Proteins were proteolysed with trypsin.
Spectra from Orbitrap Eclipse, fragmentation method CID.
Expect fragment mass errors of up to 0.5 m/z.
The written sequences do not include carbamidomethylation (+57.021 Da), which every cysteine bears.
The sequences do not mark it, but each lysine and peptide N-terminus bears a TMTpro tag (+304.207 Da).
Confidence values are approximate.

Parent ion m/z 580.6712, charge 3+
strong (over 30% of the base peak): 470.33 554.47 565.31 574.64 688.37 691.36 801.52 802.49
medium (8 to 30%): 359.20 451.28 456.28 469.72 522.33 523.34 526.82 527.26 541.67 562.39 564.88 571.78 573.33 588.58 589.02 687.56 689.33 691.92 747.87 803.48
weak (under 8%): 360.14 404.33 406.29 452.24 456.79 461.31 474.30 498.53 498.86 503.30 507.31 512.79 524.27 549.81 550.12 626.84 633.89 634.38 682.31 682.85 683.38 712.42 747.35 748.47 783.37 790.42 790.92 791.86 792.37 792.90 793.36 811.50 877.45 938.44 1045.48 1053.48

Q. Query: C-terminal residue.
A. Arginine, symbol R.

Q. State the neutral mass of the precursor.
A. With 1.00728 as the proton mass, (m/z − 1.00728) × 3 = 1738.992 Da.

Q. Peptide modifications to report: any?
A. No, none to report.

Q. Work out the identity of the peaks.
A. {"y3 +IAR": 359.20, "y4 +D": 474.30, "y5 +V": 573.33, "y6 +D": 688.37, "y7 +I": 801.52, "y8 +H": 938.44, "y8^2": 469.72, "y9 +D": 1053.48, "b1 +V": 404.33, "b2 +V": 503.30, "b4 +AL": 687.56, "b5 +D": 802.49, "b7^2 +HI": 526.82, "b9^2 +DV": 633.89, "b10^2 +D": 691.36, "b11^2 +I": 747.87, "y4-H2O": 456.28, "p-H2O^3": 574.64, "y3 M+1": 360.14, "y6 M+1": 689.33, "b5 M+1": 803.48}

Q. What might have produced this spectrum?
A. VVALDHIDVDIAR
Assignment confidence: very high, 99%

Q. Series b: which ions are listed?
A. b1, b2, b4, b5, b7, b9, b10 and b11.

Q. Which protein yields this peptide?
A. Methionine ABC transporter ATP-binding protein (KY5_3312c, A0A291Q956), residues 37 to 49.

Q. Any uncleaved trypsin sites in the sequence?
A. Missed cleavages: none.